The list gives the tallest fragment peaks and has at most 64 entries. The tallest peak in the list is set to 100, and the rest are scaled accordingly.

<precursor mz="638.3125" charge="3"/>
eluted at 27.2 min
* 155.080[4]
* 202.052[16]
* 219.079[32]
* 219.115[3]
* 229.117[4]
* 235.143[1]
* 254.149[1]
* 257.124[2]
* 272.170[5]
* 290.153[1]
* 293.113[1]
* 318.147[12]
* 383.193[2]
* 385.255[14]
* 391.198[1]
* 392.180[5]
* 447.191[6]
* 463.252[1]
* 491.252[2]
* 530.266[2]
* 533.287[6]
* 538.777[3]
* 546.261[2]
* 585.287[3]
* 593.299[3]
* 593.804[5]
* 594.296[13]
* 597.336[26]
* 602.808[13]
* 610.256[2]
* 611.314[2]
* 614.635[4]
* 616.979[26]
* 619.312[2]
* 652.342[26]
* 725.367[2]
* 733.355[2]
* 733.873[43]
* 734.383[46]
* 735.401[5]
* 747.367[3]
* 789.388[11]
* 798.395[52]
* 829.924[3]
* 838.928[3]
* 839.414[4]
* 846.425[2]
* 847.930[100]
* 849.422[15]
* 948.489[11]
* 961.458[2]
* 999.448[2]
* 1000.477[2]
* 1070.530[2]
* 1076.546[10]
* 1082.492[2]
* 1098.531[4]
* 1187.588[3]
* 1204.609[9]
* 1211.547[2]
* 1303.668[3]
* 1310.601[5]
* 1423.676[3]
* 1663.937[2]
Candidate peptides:
1. AM(+15.99)VEYVQQVDHPDLPR: almost certain, 99%
Modifications: oxidation on M2; Calculated monoisotopic mass: 1911.9149 Da; Precursor error: +0.4 ppm; Bond coverage: 12 of 15; Organism: Ferrimicrobium acidiphilum
Peak labels:
* 155.080[4] [b2-CH4SO]
* 202.052[16] [?]
* 219.079[32] [b2]
* 219.115[3] [?]
* 229.117[4] [int(VE)]
* 235.143[1] [?]
* 254.149[1] [b3-CH4SO]
* 257.124[2] [int(QQ)]
* 272.170[5] [y2]
* 290.153[1] [a3]
* 293.113[1] [int(EY)]
* 318.147[12] [b3]
* 383.193[2] [b4-CH4SO]
* 385.255[14] [y3]
* 391.198[1] [int(YVQ)]
* 392.180[5] [int(VEY)]
* 447.191[6] [b4]
* 463.252[1] [?]
* 491.252[2] [int(VEYV)]
* 530.266[2] [y9-NH3++]
* 533.287[6] [?]
* 538.777[3] [y9++]
* 546.261[2] [?]
* 585.287[3] [?]
* 593.299[3] [?]
* 593.804[5] [y10-H2O++]
* 594.296[13] [y10-NH3++]
* 597.336[26] [y5]
* 602.808[13] [y10++]
* 610.256[2] [b5]
* 611.314[2] [?]
* 614.635[4] [y15+++]
* 616.979[26] [precursor-CH4SO+++]
* 619.312[2] [?]
* 652.342[26] [y11++]
* 725.367[2] [y12-NH3++]
* 733.355[2] [?]
* 733.873[43] [y12++]
* 734.383[46] [?]
* 735.401[5] [?]
* 747.367[3] [?]
* 789.388[11] [y13-H2O++]
* 798.395[52] [y13++]
* 829.924[3] [?]
* 838.928[3] [y14-H2O++]
* 839.414[4] [y14-NH3++]
* 846.425[2] [?]
* 847.930[100] [y14++]
* 849.422[15] [y7]
* 948.489[11] [y8]
* 961.458[2] [?]
* 999.448[2] [?]
* 1000.477[2] [?]
* 1070.530[2] [?]
* 1076.546[10] [y9]
* 1082.492[2] [?]
* 1098.531[4] [?]
* 1187.588[3] [y10-NH3]
* 1204.609[9] [y10]
* 1211.547[2] [?]
* 1303.668[3] [y11]
* 1310.601[5] [?]
* 1423.676[3] [?]
* 1663.937[2] [?]

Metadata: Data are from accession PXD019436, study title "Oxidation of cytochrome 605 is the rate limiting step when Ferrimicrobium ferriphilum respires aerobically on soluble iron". The sample under study is from Ferrimicrobium acidiphilum DSM 19497. Sample conditions: strain: DSM 19497; material: cells. Protease for the digest: trypsin. Peptides were fragmented with HCD and the spectra were recorded on Orbitrap Fusion.